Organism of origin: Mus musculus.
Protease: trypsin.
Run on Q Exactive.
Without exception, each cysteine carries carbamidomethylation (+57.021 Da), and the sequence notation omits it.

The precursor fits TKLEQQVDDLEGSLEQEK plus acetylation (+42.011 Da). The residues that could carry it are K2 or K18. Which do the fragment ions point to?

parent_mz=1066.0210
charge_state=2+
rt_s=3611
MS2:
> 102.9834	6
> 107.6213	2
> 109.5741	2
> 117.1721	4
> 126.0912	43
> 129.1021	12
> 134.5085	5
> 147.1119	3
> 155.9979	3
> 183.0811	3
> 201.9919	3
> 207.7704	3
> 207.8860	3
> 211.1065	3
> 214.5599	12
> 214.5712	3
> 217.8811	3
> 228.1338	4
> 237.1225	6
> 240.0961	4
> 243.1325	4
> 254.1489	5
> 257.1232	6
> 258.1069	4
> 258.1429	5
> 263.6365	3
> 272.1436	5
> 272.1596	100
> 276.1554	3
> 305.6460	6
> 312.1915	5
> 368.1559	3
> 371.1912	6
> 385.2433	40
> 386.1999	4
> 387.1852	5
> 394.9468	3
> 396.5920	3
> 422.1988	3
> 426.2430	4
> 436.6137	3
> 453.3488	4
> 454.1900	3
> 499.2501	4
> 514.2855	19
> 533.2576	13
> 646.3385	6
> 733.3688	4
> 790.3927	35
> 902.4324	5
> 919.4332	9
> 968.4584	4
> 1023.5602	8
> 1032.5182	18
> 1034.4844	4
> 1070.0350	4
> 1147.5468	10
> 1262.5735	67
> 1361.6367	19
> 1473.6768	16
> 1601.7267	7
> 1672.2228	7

The location is K2: TK[Acetyl]LEQQVDDLEGSLEQEK. The site that agrees with b2 at 272.1596, b3 at 385.2433 and y11 at 1262.5735 is K2 and not K18.

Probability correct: 0.99
What each peak is: 147.11 y1, 276.16 y2, 533.26 y4, 646.34 y5, 733.37 y6, 790.39 y7, 919.43 y8, 1032.52 y9, 1147.55 y10, 1262.57 y11, 1361.64 y12, 272.16 b2, 385.24 b3, 514.29 b4, 129.10 y1-H2O, 258.14 y2-H2O, 386.20 y3-H2O, 387.19 y3-NH3, 254.15 b2-H2O, 228.13 int. QV, 240.10 int. EQ-H2O, 243.13 int. LE, 257.12 int. QQ, 258.11 int. EQ, 371.19 int. LEQ, 499.25 int. LEQQ, 126.09 imm K(ac)-NH3